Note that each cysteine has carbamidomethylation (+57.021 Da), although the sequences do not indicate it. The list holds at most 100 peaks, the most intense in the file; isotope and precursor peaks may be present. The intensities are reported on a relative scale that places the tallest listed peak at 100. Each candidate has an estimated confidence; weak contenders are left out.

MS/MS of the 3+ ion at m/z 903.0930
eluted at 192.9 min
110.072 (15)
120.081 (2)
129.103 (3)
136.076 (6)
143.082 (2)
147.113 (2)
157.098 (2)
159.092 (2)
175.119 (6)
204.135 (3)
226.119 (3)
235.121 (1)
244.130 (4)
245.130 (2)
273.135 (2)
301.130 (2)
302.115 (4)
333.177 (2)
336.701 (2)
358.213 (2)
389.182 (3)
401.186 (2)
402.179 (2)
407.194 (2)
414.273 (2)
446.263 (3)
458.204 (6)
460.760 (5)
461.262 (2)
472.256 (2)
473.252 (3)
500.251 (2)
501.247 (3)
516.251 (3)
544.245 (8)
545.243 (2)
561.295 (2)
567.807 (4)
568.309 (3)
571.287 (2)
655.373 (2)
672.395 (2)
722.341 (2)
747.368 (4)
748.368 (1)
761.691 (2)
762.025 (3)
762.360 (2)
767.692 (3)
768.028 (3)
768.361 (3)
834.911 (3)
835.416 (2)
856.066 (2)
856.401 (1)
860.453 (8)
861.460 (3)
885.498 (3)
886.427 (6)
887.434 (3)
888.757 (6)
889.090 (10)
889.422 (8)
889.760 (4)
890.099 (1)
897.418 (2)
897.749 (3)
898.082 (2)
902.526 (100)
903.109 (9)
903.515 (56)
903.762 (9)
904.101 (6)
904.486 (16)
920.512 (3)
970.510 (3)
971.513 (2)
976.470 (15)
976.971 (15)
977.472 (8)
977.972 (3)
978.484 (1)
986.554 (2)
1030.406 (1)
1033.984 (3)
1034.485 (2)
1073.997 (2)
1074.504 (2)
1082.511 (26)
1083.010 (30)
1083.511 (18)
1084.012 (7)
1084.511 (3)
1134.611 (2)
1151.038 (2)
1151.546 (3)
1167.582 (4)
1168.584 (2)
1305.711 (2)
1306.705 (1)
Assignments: 175.119 is y1; 672.395 is y5; 336.701 is y5 2+; 920.512 is y7; 460.760 is y7 2+; 1134.611 is y9; 567.807 is y9 2+; 834.911 is y14 2+; 976.470 is y17 2+; 1033.984 is y18 2+; 1082.511 is y19 2+; 1151.038 is y20 2+; 767.692 is y20 3+; 143.082 is b1; 244.130 is b2; 407.194 is b3; 655.373 is y5-NH3; 226.119 is b2-H2O; 389.182 is b3-H2O; 897.418 is precursor-NH3 3+; 235.121 is HP internal; 245.130 is PF internal; 273.135 is YH-CO internal; 301.130 is YH internal; 402.179 is TYH internal; 110.072 is H immonium; 120.081 is F immonium; 136.076 is Y immonium; 461.262 is y7 2+ isotope; 568.309 is y9 2+ isotope; 768.028 is y20 3+ isotope; 768.361 is y20 3+ 2nd isotope; 835.416 is y14 2+ isotope; 897.749 is precursor-NH3 3+ isotope; 898.082 is precursor-NH3 3+ 2nd isotope; 976.971 is y17 2+ isotope; 977.472 is y17 2+ 2nd isotope; 977.972 is y17 2+ 3rd isotope; 1034.485 is y18 2+ isotope; 1083.010 is y19 2+ isotope; 1083.511 is y19 2+ 2nd isotope; 1084.012 is y19 2+ 3rd isotope; 1151.546 is y20 2+ isotope
Peptide candidates: {"(carb)-VTYHPDGPEGQAYDVDFTPPFRR": "confident, 99%"}
Mods: carbamylation on the N-terminus
Elemental formula: C122H171N33O38
Calculated mass: 2706.2463 Da
Intensity explained: 40%
Backbone bonds with an ion: 11 of 22
Organism: Homo sapiens
Precursor neutral mass: 2706.257 Da

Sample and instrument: The origin of the sample is Homo sapiens. The peptides come from proteins digested with trypsin. Fragmented using HCD.